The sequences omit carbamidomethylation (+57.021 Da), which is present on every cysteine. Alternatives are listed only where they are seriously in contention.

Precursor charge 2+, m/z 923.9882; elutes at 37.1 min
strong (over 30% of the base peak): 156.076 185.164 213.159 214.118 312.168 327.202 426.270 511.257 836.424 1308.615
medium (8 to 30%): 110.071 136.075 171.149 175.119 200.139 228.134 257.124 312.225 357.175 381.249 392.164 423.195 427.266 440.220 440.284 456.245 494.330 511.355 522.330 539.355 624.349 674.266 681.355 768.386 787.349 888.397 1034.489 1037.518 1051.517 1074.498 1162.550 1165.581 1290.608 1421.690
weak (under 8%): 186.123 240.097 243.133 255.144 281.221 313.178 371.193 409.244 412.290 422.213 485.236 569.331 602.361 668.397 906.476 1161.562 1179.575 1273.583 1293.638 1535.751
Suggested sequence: VLVNIEQQSPDIAQGVH (firm)
Intensity explained: 77%; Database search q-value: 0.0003; Residues whose order the peaks leave open: V1-L2, Q8-S9, P10-D11
Peaks accounted for: 156.08 y(1); 255.14 y(2); 312.17 y(3); 440.22 y(4); 511.26 y(5); 624.35 y(6); 836.42 y(8); 1051.52 y(10); 1179.58 y(11); 1308.62 y(12); 1421.69 y(13); 1535.75 y(14); 768.39 y(14)++; 213.16 b(2); 312.23 b(3); 426.27 b(4); 539.36 b(5); 668.40 b(6); 422.21 y(4)-H2O; 423.20 y(4)-NH3; 1034.49 y(10)-NH3; 1161.56 y(11)-H2O; 1162.55 y(11)-NH3; 1290.61 y(12)-H2O; 409.24 b(4)-NH3; 522.33 b(5)-NH3; 185.16 a(2); 186.12 int VN-CO; 200.14 int NI-CO; 214.12 int VN; 228.13 int NI; 243.13 int IE; 257.12 int QQ; 327.20 int LVN; 357.18 int NIE; 371.19 int IEQ; 440.28 int LVNI; 456.25 int VNIE; 485.24 int NIEQ; 110.07 imm. H

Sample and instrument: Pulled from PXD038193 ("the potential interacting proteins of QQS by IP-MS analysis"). The sample material stems from Arabidopsis thaliana. The sample: material: anthers; time: flower stage 12-15; genotype: wild type; extract: anti-FLAG immunoprecipitation. For digestion, trypsin was used. MS/MS on LTQ, fragmentation by HCD.